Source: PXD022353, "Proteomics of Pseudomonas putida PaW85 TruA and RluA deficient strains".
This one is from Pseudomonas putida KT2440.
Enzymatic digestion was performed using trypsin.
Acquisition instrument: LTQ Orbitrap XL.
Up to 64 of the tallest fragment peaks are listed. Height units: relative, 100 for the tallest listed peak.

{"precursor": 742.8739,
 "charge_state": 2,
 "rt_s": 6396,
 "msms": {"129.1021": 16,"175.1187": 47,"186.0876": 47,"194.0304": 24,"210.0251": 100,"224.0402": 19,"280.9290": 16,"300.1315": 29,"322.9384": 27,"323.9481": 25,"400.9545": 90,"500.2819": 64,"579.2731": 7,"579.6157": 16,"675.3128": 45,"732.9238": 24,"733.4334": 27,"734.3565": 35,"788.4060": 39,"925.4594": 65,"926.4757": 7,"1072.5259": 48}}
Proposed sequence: NANLFHLHYAER
How sure: 99%
Other possibilities: none
Modified residues: none
Molecular formula: C67H97N21O18
Precursor error: +0.8 ppm
Intensity explained: 43%
Cleavages seen: 7 of 11
Measured neutral mass: 1483.733 Da
Residues the ladder does not order: N1-A2, H8-E11
Fragment ions:
- 175.1187: y1
- 186.0876: b2
- 300.1315: b3
- 675.3128: y5
- 734.3565: precursor-NH3 2+
- 788.4060: y6
- 925.4594: y7
- 1072.5259: y8